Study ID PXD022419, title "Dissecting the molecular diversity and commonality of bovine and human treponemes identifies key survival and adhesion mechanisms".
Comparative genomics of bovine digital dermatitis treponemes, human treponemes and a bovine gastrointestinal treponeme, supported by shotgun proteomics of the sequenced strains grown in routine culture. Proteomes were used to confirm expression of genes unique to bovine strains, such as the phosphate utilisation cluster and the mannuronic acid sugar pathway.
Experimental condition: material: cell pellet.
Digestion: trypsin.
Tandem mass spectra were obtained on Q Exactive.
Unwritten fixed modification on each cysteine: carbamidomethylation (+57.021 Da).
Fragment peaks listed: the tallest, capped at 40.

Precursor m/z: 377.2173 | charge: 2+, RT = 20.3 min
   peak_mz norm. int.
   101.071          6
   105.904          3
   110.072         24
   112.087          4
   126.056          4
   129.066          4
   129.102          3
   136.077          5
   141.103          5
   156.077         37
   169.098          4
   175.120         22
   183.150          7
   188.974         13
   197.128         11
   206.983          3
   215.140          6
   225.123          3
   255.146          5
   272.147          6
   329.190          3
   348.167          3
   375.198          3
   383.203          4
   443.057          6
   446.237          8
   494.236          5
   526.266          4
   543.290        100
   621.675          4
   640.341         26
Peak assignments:
  112.087 immonium R-NH3
  141.103 int(PA-CO)
  169.098 int(PA)
  175.120 y1
  183.150 a2
  272.147 y5²⁺
  375.198 y3
  446.237 y4
  526.266 y5-NH3
  543.290 y5
  640.341 y6
Call: LPPAAER [0.98]
Calculated monoisotopic mass: 752.4181 Da; Share of listed intensity explained: 56%; Cleavages seen: 5 of 6; Residues the ladder does not order: A5-E6